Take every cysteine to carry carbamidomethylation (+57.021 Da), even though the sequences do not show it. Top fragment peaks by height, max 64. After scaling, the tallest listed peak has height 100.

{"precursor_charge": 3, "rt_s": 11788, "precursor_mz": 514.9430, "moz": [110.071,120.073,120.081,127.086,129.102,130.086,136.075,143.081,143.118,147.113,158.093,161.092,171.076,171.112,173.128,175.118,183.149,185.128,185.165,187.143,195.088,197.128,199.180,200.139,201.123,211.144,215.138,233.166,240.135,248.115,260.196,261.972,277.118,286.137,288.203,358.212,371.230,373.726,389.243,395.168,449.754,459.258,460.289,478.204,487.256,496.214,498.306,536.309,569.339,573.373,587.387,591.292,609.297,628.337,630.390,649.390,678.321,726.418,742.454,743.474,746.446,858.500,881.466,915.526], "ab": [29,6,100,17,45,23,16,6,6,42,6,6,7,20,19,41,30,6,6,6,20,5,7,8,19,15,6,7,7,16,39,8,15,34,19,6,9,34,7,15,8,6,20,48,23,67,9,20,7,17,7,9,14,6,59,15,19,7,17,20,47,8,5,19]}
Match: HGAETISTPLFELK [99%]
Modified residues: none
Chemical formula: C70H111N17O22
Mass error: -1.2 ppm
Matched intensity: 64%
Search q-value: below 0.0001
Observed mass: 1541.807 Da
Order not fixed by the main ion series: H1-G2, A3-E4, S7-T8
Matched peaks: 110.071 is imm. H, 120.081 is imm. F, 129.102 is y1-H2O, 130.086 is y1-NH3, 147.113 is y1, 173.128 is internal-IS-CO, 183.149 is internal-PL-CO, 187.143 is internal-TI-CO, 195.088 is b2, 197.128 is internal-TI-H2O, 201.123 is internal-IS, 211.144 is internal-PL, 215.138 is internal-TI, 248.115 is b3-H2O, 260.196 is y2, 277.118 is internal-FE, 358.212 is internal-PLF, 371.230 is y3-H2O, 373.726 is y6++, 389.243 is y3, 395.168 is b4, 459.258 is y8-NH3++, 478.204 is b5-H2O, 487.256 is internal-PLFE, 496.214 is b5, 536.309 is y4, 591.292 is b6-H2O, 609.297 is b6, 649.390 is y5, 678.321 is b7-H2O, 746.446 is y6

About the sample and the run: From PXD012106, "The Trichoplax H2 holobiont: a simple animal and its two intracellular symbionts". organism=Trichoplax sp. H2. Experimental condition: material: whole animals. For digestion, trypsin was used. How were the spectra acquired? On Q Exactive, using HCD.